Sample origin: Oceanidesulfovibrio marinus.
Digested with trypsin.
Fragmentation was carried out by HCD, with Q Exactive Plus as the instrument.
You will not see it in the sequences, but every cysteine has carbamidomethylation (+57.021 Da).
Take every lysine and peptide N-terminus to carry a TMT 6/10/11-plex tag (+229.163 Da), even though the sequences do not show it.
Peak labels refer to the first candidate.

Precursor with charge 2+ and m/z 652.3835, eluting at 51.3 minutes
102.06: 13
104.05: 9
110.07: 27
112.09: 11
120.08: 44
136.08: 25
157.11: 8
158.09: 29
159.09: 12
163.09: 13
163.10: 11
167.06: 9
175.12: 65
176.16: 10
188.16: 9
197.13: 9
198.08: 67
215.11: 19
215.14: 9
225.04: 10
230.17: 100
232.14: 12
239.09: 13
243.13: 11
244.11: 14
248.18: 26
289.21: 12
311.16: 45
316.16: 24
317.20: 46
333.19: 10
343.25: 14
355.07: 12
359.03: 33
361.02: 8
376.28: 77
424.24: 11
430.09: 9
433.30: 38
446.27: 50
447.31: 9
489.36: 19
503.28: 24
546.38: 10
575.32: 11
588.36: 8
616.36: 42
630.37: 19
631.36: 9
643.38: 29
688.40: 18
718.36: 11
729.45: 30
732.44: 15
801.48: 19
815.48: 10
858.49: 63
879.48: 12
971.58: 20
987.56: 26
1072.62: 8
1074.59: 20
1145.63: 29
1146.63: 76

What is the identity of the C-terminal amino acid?
Arginine (R).

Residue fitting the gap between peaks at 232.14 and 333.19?
Taking the difference yields 101.05, in agreement with threonine (T), residue mass 101.05.

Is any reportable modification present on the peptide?
No, there is none to report.

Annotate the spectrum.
[(175.12, "y(1)"), (232.14, "y(2)"), (333.19, "y(3)"), (446.27, "y(4)"), (575.32, "y(5)"), (688.40, "y(6)"), (801.48, "y(7)"), (987.56, "y(8)"), (317.20, "b(1)"), (503.28, "b(2)"), (616.36, "b(3)"), (729.45, "b(4)"), (858.49, "b(5)"), (971.58, "b(6)"), (1072.62, "b(7)"), (157.11, "y(1)-H2O"), (158.09, "y(1)-NH3"), (215.11, "y(2)-NH3"), (316.16, "y(3)-NH3"), (289.21, "a(1)"), (643.38, "parent-H2O^2"), (102.06, "imm E"), (112.09, "imm R-NH3"), (159.09, "imm W"), (230.17, "intact tag")]

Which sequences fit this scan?
SWLLELTGR
Est. probability: 0.99
Not ruled out: -